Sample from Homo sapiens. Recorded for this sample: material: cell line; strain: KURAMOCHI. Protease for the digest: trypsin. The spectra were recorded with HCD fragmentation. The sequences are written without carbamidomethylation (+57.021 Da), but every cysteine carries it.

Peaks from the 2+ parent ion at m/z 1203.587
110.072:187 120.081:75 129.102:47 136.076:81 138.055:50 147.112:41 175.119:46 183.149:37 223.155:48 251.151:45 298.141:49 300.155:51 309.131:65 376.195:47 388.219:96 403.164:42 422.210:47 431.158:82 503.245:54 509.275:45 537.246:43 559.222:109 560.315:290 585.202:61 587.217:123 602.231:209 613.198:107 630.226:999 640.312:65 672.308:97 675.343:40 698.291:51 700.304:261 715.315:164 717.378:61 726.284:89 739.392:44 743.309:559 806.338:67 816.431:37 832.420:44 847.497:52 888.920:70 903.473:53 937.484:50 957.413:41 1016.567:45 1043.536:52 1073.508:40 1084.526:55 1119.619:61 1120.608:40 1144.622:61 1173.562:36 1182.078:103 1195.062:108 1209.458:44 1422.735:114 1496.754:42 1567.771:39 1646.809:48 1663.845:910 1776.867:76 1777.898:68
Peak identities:
175.119 → y1 +R
376.195 → y3 +NS
560.315 → y5 +AI
675.343 → y6 +D
937.484 → y8 +YV
1422.735 → y12
1663.845 → y15 +PGS
832.420 → y15^2+
630.226 → b5
743.309 → b6 +I
1646.809 → y15-NH3
613.198 → b5-NH3
726.284 → b6-NH3
602.231 → a5
715.315 → a6
1195.062 → prec-NH3^2+
223.155 → int. HI-CO
251.151 → int. HI
300.155 → int. DAI
309.131 → int. GNH
110.072 → imm. H
120.081 → imm. F
136.076 → imm. Y
Candidate: (+43.01)-YDGNHIPGSPLQFYVDAINSR
Confidence: good
Lower-ranked matches: nothing close
Modified residues: carbamylation on the N-terminus
Formula: C107H156N30O34
Order not fixed by the main ion series: Y1-H5, P7-S9, P10-F13, Y14-V15, A17-I18, N19-S20